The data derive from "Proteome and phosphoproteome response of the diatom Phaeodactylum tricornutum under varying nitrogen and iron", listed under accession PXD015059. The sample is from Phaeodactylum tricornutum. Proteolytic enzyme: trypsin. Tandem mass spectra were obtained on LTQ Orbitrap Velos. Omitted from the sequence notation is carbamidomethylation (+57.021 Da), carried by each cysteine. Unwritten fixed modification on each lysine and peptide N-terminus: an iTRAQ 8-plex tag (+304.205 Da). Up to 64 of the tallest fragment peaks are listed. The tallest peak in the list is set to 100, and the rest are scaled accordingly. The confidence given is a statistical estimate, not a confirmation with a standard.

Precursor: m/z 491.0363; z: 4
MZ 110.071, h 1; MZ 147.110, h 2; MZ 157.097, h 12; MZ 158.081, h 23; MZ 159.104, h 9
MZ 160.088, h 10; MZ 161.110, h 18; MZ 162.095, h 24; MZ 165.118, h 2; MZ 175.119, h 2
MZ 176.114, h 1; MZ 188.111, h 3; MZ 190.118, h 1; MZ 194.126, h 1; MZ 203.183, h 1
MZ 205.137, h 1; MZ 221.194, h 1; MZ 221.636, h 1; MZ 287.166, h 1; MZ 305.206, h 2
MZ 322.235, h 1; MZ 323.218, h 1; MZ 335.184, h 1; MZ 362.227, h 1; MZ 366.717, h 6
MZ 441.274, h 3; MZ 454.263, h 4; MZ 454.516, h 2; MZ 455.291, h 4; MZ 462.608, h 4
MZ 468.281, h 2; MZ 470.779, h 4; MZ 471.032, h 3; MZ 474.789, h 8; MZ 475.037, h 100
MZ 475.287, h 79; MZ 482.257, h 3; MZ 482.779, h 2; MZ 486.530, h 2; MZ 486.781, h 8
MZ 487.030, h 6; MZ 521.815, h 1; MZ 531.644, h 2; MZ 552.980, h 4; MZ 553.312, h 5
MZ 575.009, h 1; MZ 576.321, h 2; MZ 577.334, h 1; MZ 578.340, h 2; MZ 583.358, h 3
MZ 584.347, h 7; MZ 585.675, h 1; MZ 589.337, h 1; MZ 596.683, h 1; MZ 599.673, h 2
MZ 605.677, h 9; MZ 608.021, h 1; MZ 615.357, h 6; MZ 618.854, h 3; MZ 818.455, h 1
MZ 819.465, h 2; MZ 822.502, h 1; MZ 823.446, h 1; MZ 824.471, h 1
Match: GVDRPGALM(ox)HKR (90%)
PTMs: oxidation on M9; Monoisotopic mass: 1960.1250 Da; Cleavages seen: 4 of 11; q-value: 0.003; Source protein: 60S ribosomal protein L3 (PHATR_13361, B5Y405); Residues: 58-69; Protein's organism: Phaeodactylum tricornutum; Residues whose order the peaks leave open: V2-D3, P5-K11
Peaks accounted for: p-CH4SO++++ 475.04 | p-CH4SO++++ 13C 475.29 | p-NH3++++ 486.78 | y8++ 615.36 | b4++ 366.72 | p-NH3++++ 13C 487.03 | y9+++ 462.61 | y8-CH4SO++ 583.36 | p-H2O++++ 486.53 | b3 576.32 | y1 175.12 | b1 362.23 | immonium H 110.07